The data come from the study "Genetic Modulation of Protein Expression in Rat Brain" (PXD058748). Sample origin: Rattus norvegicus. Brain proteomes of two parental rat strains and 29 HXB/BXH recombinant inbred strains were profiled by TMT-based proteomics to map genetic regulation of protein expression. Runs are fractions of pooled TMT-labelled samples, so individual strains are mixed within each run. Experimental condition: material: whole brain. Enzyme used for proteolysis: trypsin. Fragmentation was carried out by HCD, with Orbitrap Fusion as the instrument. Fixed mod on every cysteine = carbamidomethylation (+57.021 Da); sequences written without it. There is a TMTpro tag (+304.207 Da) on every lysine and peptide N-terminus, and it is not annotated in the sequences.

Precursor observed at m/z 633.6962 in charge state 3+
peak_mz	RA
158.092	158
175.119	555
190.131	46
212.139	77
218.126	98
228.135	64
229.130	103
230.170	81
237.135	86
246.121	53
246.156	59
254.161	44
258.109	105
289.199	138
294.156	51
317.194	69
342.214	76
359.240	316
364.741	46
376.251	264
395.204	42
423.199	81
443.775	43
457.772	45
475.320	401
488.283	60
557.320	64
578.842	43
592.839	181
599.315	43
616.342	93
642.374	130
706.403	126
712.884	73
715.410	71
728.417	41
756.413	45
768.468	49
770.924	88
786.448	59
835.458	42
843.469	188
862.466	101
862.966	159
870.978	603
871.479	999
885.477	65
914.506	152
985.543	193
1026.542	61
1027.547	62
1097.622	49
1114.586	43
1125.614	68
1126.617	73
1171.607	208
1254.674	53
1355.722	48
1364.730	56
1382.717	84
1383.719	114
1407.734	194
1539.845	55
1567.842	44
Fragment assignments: 175.119 = y1 +R; 246.156 = y2 +A; 359.240 = y3 +L; 488.283 = y4 +E; 616.342 = y5 +Q; 715.410 = y6 +V; 786.448 = y7 +A; 843.469 = y8 +G; 914.506 = y9 +A; 985.543 = y10 +A; 1114.586 = y11 +E; 1171.607 = y12 +G; 712.884 = y14^2+ +PR; 376.251 = b1 +A; 475.320 = b2 +V; 364.741 = b4^2+ +PR; 457.772 = b6^2+ +GE; 557.320 = b9^2+ +AAG; 592.839 = b10^2+ +A; 642.374 = b11^2+ +V; 706.403 = b12^2+ +Q; 770.924 = b13^2+ +E; 158.092 = y1-17; 229.130 = y2-17; 342.214 = y3-17; 599.315 = y5-17; 1407.734 = y14-17; 768.468 = b5-17; 228.135 = internal-VQ; 254.161 = internal-PR; 258.109 = internal-QE
Proposed sequence: AVPRGEAAGAVQELAR
Chance of being right: 99%
Other possibilities: n/a
Error: +0.5 ppm
Bonds covered: 14 of 15
From protein: ProSAAS (Pcsk1n, Q9QXU9)
Neutral mass: 1898.067 Da